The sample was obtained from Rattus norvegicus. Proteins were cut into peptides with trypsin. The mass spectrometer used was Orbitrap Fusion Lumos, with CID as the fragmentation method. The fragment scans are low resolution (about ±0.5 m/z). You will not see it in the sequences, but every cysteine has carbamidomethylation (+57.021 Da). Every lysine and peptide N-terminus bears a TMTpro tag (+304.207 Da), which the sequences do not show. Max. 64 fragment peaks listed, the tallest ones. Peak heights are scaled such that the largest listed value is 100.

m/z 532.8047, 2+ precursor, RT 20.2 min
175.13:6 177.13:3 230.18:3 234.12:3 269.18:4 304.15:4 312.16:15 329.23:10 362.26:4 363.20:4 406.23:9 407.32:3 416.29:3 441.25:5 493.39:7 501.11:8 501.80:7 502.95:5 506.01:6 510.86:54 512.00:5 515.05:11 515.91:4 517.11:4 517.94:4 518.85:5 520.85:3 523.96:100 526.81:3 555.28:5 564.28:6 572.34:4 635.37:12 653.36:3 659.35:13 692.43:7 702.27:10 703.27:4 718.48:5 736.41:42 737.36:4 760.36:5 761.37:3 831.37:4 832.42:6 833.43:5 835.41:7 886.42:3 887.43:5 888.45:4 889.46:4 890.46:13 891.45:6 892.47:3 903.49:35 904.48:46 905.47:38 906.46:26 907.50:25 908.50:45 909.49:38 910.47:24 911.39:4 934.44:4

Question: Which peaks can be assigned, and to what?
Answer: 175.13: y1 +R; 329.23: y3 +PG; 501.11: y5 +AT; 572.34: y6 +A; 659.35: y7 +S; 406.23: b1 +T; 493.39: b2 +S; 564.28: b3 +A; 635.37: b4 +A; 736.41: b5 +T; 890.46: b7 +PG; 312.16: y3-NH3; 555.28: y6-NH3; 718.48: b5-H2O; 523.96: p-H2O^2; 407.32: b1 iso1; 737.36: b5 iso1; 891.45: b7 iso1

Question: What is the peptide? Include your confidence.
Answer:
1. TSAATPGR	99%